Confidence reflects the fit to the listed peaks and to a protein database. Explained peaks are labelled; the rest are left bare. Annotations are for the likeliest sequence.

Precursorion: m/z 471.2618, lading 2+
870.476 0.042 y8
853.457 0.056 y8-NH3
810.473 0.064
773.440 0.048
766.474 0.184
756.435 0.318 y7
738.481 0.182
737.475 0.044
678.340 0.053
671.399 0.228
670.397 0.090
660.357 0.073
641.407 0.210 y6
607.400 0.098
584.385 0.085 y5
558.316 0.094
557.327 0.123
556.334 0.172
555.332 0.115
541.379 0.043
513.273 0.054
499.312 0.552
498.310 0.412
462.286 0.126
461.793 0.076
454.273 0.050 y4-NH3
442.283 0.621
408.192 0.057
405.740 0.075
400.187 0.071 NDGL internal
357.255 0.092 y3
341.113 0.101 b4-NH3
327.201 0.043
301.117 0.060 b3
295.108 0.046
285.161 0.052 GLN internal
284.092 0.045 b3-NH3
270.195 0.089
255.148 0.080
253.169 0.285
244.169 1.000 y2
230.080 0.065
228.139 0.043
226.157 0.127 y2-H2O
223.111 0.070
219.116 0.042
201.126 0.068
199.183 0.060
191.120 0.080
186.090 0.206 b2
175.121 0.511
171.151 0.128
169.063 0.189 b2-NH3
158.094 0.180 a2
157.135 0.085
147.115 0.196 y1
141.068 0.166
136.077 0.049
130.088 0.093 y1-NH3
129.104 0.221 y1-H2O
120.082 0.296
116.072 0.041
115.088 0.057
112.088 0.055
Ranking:
1. ANDGLNLPK, 0.99
Modified residues: none | Theoretical neutral mass: 940.4978 Da | Precursor error: +11.9 ppm | Matched intensity: 36% | Measured neutral mass: 940.509 Da
Probable second peptide in the scan: LRIDGPLR (2+), giving 175.121 = y1, 270.195 = b2, 442.283 = y4, 498.310 = b4, 555.332 = b5, 670.397 = y6

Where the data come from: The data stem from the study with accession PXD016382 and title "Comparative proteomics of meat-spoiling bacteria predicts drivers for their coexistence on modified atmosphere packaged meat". The sample: material: bacterial cells; medium: meat simulation medium; time: exponential growth phase. Peptides were generated by digestion with trypsin. Fragmentation was carried out by HCD, with Q Exactive HF-X as the instrument.